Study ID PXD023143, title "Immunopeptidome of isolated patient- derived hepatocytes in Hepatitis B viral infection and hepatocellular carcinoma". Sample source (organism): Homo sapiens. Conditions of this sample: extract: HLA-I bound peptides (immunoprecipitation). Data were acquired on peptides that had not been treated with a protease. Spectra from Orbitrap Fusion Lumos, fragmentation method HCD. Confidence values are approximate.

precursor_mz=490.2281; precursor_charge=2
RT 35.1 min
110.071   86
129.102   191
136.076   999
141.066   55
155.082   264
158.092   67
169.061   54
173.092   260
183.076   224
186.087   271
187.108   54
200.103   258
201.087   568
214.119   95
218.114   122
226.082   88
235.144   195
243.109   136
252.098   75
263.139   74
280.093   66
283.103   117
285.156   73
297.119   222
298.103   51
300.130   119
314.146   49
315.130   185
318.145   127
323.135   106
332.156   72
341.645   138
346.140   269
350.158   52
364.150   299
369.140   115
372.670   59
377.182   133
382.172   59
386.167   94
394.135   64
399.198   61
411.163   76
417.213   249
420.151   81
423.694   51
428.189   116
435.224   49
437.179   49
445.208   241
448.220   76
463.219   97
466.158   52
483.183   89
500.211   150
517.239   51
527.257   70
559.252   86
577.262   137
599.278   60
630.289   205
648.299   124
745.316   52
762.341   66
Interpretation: EAYVNANQA, probability 99%
Modifications: none
Elemental formula: C41H62N12O16
Precursor error: +1.0 ppm
Bonds covered: 6 of 8
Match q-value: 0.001
Source protein: Mini-chromosome maintenance complex-binding protein (MCMBP, Q9BTE3)
Position in protein: 143-151
Taxon: Homo sapiens
Order taken from the database: E1-A2, Q8-A9
Annotated peaks: 218.114 = y(2); 332.156 = y(3); 517.239 = y(5); 201.087 = b(2); 364.150 = b(3); 463.219 = b(4); 577.262 = b(5); 648.299 = b(6); 762.341 = b(7); 200.103 = y(2)-H2O; 314.146 = y(3)-H2O; 315.130 = y(3)-NH3; 386.167 = y(4)-NH3; 500.211 = y(5)-NH3; 599.278 = y(6)-NH3; 183.076 = b(2)-H2O; 346.140 = b(3)-H2O; 445.208 = b(4)-H2O; 559.252 = b(5)-H2O; 630.289 = b(6)-H2O; 745.316 = b(7)-NH3; 173.092 = a(2); 435.224 = a(4); 158.092 = internal NA-CO; 186.087 = internal NA; 214.119 = internal VN; 235.144 = internal YV-CO; 243.109 = internal NQ; 263.139 = internal YV; 285.156 = internal VNA; 300.130 = internal NAN; 377.182 = internal YVN; 399.198 = internal VNAN; 428.189 = internal NANQ; 448.220 = internal AYVN; 136.076 = immonium Y